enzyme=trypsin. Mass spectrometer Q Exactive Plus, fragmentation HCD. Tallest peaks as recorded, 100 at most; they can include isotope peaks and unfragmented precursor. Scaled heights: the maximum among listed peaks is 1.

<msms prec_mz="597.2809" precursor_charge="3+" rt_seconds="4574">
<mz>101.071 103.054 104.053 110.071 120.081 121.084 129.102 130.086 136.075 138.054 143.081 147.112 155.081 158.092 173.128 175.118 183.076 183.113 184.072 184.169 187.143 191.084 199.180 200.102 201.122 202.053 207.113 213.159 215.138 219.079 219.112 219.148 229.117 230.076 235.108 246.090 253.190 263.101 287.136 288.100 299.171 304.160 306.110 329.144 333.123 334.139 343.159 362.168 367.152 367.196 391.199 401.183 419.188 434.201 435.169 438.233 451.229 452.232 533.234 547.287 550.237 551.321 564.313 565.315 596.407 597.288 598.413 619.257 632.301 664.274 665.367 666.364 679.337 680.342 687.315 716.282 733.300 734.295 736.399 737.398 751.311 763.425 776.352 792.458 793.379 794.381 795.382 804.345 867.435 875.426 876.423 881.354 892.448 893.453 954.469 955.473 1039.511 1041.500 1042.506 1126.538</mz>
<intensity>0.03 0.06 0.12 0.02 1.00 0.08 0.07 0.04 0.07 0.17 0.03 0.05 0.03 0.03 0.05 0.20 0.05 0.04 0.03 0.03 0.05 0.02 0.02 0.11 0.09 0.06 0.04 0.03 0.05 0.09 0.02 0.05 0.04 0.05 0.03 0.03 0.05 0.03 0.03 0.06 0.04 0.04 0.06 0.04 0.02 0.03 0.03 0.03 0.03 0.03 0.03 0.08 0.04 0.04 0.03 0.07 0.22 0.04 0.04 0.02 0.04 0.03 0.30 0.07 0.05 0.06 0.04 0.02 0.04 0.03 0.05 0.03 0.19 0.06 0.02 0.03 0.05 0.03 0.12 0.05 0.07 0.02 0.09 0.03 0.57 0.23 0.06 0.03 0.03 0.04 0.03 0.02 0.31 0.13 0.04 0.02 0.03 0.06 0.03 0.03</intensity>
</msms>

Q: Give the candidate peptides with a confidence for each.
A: AM[Oxidation]SIMNSFVNDLFER
Chance of being right: 99%

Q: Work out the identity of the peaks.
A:
- Imm-M, 104.053
- Imm-F, 120.081
- Imm-F+i, 121.084
- b2-CH4SO, 155.081
- y1-NH3, 158.092
- int(SI-CO), 173.128
- y1, 175.118
- int(SI-H2O), 183.113
- a2, 191.084
- int(SI), 201.122
- int(SF-CO), 207.113
- b2, 219.079
- int(DL), 229.117
- int(ND), 230.076
- int(SF), 235.108
- int(MN), 246.090
- y2-NH3, 287.136
- b3-H2O, 288.100
- y2, 304.160
- b3, 306.110
- int(VND), 329.144
- int(MNS), 333.123
- int(NDL), 343.159
- a4, 391.199
- b4-H2O, 401.183
- b4, 419.188
- y3-NH3, 434.201
- y3, 451.229
- y3+i, 452.232
- y4-NH3, 547.287
- b5, 550.237
- y4, 564.313
- y4+i, 565.315
- b6, 664.274
- y5, 679.337
- y5+i, 680.342
- b7-CH4SO, 687.315
- b7-H2O, 733.300
- b7, 751.311
- y6-NH3, 776.352
- y6, 793.379
- y6+i, 794.381
- y6+2i, 795.382
- y7-NH3, 875.426
- y7-NH3+i, 876.423
- b8-NH3, 881.354
- y7, 892.448
- y7+i, 893.453
- y8, 1039.511
- y9, 1126.538

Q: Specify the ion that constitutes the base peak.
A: Peak at m/z 120.081, assigned Imm-F: the immonium ion of phenylalanine.

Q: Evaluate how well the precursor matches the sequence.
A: The deviation from the calculated m/z of 597.2798 is +1.9 ppm.

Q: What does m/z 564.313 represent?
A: Ion y4 is the peak at m/z 564.313: the last 4 residues (LFER), charge 1+.